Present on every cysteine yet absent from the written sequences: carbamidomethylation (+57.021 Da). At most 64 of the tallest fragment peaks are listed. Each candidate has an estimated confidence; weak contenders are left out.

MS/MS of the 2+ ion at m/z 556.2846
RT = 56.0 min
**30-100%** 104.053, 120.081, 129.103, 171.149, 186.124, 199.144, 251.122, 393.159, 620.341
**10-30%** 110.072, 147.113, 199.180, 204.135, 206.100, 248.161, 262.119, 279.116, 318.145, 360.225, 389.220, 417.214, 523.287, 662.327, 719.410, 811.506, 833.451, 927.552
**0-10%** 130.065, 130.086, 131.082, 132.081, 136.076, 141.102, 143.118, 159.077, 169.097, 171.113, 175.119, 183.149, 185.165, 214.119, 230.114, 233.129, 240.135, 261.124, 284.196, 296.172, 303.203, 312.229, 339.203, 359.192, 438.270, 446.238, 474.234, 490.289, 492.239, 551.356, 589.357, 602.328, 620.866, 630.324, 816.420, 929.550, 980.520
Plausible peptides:
- MFNVPYGVGK [near certain]
Modifications: none
Molecular formula: C52H78N12O13S
Error: +1.3 ppm
Bonds covered: 9 of 9
Protein's organism: Homo sapiens
Observed mass: 1110.555 Da
Fragment ions: {"147.11": "y1", "204.14": "y2", "303.20": "y3", "360.23": "y4", "523.29": "y5", "620.34": "y6", "719.41": "y7", "833.45": "y8", "980.52": "y9", "279.12": "b2", "393.16": "b3", "129.10": "y1-H2O", "130.09": "y1-NH3", "186.12": "y2-H2O", "816.42": "y8-NH3", "251.12": "a2", "214.12": "internal NV", "233.13": "internal PY-CO", "261.12": "internal PY", "262.12": "internal FN", "318.15": "internal PYG", "417.21": "internal VPYG", "474.23": "internal NVPY", "104.05": "M immonium", "120.08": "F immonium", "136.08": "Y immonium"}

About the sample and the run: The sample under study is from Homo sapiens. The sample: material: liver tissue; method: LC-MS/MS, Q Exactive HF. Fragmentation = HCD.